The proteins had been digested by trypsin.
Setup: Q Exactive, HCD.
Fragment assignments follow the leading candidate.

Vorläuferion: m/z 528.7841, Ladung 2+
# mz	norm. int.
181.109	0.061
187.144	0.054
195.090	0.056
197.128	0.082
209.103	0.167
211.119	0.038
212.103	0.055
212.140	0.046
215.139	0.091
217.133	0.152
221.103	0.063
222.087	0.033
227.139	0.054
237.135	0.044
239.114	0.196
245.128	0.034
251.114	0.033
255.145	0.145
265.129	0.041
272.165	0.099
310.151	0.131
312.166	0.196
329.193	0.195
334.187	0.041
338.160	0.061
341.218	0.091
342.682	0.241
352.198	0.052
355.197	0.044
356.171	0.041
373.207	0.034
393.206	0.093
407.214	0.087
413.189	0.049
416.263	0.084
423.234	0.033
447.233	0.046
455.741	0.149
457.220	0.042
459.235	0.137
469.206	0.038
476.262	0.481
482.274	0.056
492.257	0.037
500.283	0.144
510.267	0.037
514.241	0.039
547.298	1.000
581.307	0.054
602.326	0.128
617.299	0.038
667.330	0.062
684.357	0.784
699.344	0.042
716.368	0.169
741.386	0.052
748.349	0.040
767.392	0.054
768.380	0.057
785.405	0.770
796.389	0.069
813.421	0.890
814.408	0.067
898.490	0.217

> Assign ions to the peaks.
m/z 329.193: y3 +GPR
m/z 476.262: y4 +F
m/z 547.298: y5 +A
m/z 684.357: y6 +H
m/z 342.682: y6^2+
m/z 898.490: y8 +LT
m/z 373.207: b4
m/z 510.267: b5 +H
m/z 581.307: b6 +A
m/z 255.145: y2-NH3
m/z 312.166: y3-NH3
m/z 459.235: y4-NH3
m/z 667.330: y6-NH3
m/z 768.380: y7-NH3
m/z 355.197: b4-H2O
m/z 492.257: b5-H2O
m/z 482.274: a5
m/z 181.109: internal HA-CO
m/z 187.144: internal LT-CO
m/z 197.128: internal LT-H2O
m/z 209.103: internal HA
m/z 211.119: internal TH-CO
m/z 215.139: internal LT
m/z 221.103: internal TH-H2O
m/z 239.114: internal TH
m/z 310.151: internal THA
m/z 334.187: internal LTH-H2O
m/z 352.198: internal LTH
m/z 356.171: internal HAF
m/z 423.234: internal ALTH
m/z 457.220: internal THAF

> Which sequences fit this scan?
SALTHAFGPR, 0.99
Looks chimeric with: FPPNGEAVAR/2 at m/z 529.28, with b2 245.128, y4 416.263, y6 602.326, y7 716.368, y8 813.421